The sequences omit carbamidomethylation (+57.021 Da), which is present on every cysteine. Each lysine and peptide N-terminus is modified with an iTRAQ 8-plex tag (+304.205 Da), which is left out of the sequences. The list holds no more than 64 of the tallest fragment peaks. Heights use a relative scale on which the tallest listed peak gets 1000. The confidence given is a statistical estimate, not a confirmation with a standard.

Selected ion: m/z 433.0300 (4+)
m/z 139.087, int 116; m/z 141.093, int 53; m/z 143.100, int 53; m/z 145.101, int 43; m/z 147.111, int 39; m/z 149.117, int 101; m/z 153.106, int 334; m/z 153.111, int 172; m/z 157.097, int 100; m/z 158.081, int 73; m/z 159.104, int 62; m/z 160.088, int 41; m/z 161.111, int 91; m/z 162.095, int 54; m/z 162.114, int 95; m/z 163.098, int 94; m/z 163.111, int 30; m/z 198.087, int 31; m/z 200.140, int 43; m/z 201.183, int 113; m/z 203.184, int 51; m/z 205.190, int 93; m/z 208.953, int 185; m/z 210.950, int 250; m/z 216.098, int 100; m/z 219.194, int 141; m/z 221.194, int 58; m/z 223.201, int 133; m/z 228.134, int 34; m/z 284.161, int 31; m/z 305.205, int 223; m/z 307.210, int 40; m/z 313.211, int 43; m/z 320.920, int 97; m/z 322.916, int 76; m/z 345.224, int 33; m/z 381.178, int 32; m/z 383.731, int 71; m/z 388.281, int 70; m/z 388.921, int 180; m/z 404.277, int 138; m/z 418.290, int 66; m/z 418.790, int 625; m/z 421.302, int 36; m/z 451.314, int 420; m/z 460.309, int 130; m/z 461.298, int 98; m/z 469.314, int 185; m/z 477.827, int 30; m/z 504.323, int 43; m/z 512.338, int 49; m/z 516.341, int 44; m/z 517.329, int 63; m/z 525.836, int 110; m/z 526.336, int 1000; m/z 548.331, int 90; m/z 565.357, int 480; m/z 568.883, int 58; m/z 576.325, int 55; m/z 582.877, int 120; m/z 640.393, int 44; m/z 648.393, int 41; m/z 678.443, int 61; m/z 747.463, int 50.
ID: VKTNLNK
ID confidence: very high, 99%
Mods: only the fixed ones
Chemical formula: C56[13C]21H137N20[15N]3O20
Monoisotopic mass: 1728.1026 Da
Error: -6.7 ppm
Matched intensity: 49%
Bond coverage: 6 of 6
Fragment ions: internal-TN-H2O at 198.087 | internal-NL-CO at 200.140 | internal-TN at 216.098 | internal-NL at 228.134 | cleaved tag at 305.205 | b1 at 404.277 | b2 2+ at 418.790 | y1 at 451.314 | b3-H2O 2+ at 460.309 | b3 2+ at 469.314 | b4-H2O 2+ at 517.329 | b4 2+ at 526.336 | y2-NH3 at 548.331 | y2 at 565.357 | b5 2+ at 582.877 | internal-KTN at 648.393 | y3 at 678.443

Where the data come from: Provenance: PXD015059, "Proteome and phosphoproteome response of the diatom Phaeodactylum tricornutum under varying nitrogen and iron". Material from Phaeodactylum tricornutum was analysed. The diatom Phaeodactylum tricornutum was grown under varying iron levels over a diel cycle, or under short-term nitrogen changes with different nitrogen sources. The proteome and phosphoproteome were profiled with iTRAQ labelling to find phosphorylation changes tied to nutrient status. Sample details: material: cells; fraction: fraction 1. Instrument of acquisition: LTQ Orbitrap Velos.